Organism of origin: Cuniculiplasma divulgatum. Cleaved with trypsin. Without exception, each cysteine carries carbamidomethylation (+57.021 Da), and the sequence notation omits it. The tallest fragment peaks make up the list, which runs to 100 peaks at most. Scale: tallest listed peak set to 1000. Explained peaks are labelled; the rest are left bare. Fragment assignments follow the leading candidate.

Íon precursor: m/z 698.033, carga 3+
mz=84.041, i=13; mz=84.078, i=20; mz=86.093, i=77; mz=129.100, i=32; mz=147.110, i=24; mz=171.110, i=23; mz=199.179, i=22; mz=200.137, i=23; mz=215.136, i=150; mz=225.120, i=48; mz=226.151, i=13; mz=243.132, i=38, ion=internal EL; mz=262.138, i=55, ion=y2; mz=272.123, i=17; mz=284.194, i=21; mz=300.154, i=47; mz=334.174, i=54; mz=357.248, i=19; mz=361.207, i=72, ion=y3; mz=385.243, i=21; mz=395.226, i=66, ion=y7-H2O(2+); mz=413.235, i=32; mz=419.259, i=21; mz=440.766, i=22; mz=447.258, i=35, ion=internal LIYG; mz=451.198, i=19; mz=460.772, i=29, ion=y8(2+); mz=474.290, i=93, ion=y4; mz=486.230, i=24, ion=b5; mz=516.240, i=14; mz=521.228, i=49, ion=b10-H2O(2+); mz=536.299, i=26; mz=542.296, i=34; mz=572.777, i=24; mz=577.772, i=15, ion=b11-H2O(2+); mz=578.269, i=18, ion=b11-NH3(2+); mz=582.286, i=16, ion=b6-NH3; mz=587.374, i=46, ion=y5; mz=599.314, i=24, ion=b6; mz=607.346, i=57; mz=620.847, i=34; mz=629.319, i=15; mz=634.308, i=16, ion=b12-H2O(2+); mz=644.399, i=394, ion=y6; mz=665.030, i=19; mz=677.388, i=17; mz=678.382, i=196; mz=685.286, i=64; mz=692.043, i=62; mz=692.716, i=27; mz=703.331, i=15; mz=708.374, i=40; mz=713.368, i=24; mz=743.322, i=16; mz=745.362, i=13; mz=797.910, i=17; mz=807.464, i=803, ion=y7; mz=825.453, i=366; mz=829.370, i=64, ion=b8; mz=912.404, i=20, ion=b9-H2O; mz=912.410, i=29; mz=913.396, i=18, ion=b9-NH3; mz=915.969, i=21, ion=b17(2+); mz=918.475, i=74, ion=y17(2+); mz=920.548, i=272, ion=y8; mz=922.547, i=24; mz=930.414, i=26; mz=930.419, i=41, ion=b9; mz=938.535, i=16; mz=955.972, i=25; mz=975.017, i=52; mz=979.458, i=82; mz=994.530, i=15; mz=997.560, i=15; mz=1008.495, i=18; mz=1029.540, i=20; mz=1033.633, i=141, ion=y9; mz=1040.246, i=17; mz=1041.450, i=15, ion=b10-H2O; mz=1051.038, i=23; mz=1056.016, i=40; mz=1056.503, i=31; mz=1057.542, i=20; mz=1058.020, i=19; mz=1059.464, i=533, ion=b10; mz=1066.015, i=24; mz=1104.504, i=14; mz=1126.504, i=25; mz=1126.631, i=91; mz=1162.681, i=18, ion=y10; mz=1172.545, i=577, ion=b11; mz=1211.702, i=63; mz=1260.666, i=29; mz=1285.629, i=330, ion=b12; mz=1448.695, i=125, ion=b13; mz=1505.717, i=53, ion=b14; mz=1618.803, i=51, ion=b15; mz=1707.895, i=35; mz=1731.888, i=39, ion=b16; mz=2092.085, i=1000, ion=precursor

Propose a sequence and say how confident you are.
KQGGDIDDTELIYGIIVDK
Match confidence: 0.99
Lower-ranked matches: nothing close

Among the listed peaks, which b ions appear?
b5, b6, b8, b9, b10, b11, b12, b13, b14, b15, b16 and b17.